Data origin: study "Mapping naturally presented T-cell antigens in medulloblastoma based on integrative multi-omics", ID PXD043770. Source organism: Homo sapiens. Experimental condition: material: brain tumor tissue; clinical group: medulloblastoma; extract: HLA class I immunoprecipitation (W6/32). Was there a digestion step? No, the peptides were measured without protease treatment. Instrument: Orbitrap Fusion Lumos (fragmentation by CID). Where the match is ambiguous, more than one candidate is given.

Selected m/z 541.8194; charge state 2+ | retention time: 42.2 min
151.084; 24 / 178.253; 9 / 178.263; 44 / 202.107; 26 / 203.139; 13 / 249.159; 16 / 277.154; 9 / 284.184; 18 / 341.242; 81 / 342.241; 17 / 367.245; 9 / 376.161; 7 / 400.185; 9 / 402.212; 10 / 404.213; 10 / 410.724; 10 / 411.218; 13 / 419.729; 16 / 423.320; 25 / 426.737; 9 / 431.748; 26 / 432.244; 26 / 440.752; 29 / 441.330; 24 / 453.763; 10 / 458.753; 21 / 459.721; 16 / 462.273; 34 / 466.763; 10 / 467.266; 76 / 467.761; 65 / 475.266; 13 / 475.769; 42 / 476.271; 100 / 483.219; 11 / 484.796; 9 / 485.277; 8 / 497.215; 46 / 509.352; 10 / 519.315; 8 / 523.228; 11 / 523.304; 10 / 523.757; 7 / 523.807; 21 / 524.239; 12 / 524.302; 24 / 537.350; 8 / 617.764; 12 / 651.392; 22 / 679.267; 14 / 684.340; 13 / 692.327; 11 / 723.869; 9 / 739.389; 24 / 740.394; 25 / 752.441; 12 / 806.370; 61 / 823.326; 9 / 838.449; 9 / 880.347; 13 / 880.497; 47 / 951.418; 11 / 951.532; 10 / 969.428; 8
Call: LPRAVNTQAL
Est. probability: 99%
Modified residues: none
Precursor error: -0.1 ppm
Explained intensity: 34%
Bonds covered: 7 of 9
Source protein: Sorting nexin-2 (SNX2, O60749)
Protein positions: 267-276
Protein's organism: Homo sapiens
Ions assigned:
151.084; 24 "n/a" / 178.253; 9 "n/a" / 178.263; 44 "n/a" / 202.107; 26 "n/a" / 203.139; 13 "y2" / 249.159; 16 "n/a" / 277.154; 9 "n/a" / 284.184; 18 "n/a" / 341.242; 81 "n/a" / 342.241; 17 "n/a" / 367.245; 9 "b3" / 376.161; 7 "n/a" / 400.185; 9 "n/a" / 402.212; 10 "n/a" / 404.213; 10 "n/a" / 410.724; 10 "n/a" / 411.218; 13 "n/a" / 419.729; 16 "n/a" / 423.320; 25 "n/a" / 426.737; 9 "n/a" / 431.748; 26 "b8-H2O²⁺" / 432.244; 26 "y4" / 440.752; 29 "b8²⁺" / 441.330; 24 "n/a" / 453.763; 10 "n/a" / 458.753; 21 "n/a" / 459.721; 16 "n/a" / 462.273; 34 "n/a" / 466.763; 10 "n/a" / 467.266; 76 "b9-H2O²⁺" / 467.761; 65 "b9-NH3²⁺" / 475.266; 13 "n/a" / 475.769; 42 "n/a" / 476.271; 100 "b9²⁺" / 483.219; 11 "n/a" / 484.796; 9 "n/a" / 485.277; 8 "y9²⁺" / 497.215; 46 "n/a" / 509.352; 10 "a5" / 519.315; 8 "n/a" / 523.228; 11 "n/a" / 523.304; 10 "n/a" / 523.757; 7 "n/a" / 523.807; 21 "n/a" / 524.239; 12 "n/a" / 524.302; 24 "n/a" / 537.350; 8 "b5" / 617.764; 12 "n/a" / 651.392; 22 "b6" / 679.267; 14 "n/a" / 684.340; 13 "n/a" / 692.327; 11 "n/a" / 723.869; 9 "n/a" / 739.389; 24 "n/a" / 740.394; 25 "n/a" / 752.441; 12 "b7" / 806.370; 61 "n/a" / 823.326; 9 "n/a" / 838.449; 9 "n/a" / 880.347; 13 "n/a" / 880.497; 47 "b8" / 951.418; 11 "n/a" / 951.532; 10 "b9" / 969.428; 8 "n/a"